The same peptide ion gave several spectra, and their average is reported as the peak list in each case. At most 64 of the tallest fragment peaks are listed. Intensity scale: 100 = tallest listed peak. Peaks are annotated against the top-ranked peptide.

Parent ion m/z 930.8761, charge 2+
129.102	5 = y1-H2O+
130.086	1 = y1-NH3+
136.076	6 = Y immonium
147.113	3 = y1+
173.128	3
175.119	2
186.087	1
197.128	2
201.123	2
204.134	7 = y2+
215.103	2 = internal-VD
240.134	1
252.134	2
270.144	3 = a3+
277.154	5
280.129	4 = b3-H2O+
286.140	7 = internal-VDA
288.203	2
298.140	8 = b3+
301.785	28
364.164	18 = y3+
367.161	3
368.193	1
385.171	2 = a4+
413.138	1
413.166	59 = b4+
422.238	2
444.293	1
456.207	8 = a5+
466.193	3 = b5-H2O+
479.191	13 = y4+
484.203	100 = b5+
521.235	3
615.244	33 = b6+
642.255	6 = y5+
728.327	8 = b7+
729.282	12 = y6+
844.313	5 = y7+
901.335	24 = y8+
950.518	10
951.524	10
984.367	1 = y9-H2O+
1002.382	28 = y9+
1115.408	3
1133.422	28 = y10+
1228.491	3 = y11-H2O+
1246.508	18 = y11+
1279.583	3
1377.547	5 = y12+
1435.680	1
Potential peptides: {"Q[Gln->pyro-Glu]SVDAMLMTGDSYDC[Carbamidomethyl]GK": "99%"}
Modified residues: cyclisation to pyroglutamate on Q1 and carbamidomethylation on C15; Elemental formula: C75H117N19O30S3; Theoretical neutral mass: 1859.7376 Da; Intensity explained: 82%; Bond coverage: 14 of 16; Source protein: UTP--glucose-1-phosphate uridylyltransferase (galF, P0AAB6); Location: 249-265; Order taken from the database: Q1-V3

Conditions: The material is from Escherichia coli. Precursors were fragmented using HCD.